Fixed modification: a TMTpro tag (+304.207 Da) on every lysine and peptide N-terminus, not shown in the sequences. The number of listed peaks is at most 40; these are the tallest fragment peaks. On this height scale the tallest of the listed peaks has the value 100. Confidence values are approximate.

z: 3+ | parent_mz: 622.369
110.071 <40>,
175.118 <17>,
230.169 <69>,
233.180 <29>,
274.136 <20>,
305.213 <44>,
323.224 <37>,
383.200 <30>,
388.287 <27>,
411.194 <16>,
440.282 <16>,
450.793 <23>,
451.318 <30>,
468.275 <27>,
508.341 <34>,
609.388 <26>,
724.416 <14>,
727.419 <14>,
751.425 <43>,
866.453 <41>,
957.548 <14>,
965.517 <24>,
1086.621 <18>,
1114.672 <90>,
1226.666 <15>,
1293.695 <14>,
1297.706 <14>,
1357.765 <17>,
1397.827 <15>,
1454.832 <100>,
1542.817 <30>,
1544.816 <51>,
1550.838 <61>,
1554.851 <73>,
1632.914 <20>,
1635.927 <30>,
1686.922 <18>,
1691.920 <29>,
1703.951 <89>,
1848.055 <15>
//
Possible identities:
- YKVDENGK	0.99
PTMs: only the fixed ones
Chemical formula: C65[13C]21H140N14[15N]6O24
Calculated mass: 1864.0876 Da
Cleavages seen: 6 of 7
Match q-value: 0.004
Protein match: Ubiquitin-ribosomal protein eS31 fusion protein (Rps27a, P62983)
Protein's organism: Mus musculus
Measured neutral mass: 1864.085 Da
Cleavage: one end was not made by the enzyme
Order not fixed by the main ion series: E5-N6
Ions assigned: 1114.672 b4, 305.213 whole tag, 751.425 y4, 866.453 y5, 508.341 y2, 451.318 y1, 468.275 b1, 965.517 y6, 450.793 b2++, 1357.765 b6, 440.282 a1, 1397.827 y7

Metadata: Derived from Mus musculus. Recorded for this sample: strain: C57BL/6J; genotype: wild type; mixed in run: ages 6, 15, 24 and 30 months. Digestion protease: trypsin. The instrument was Orbitrap Fusion Lumos.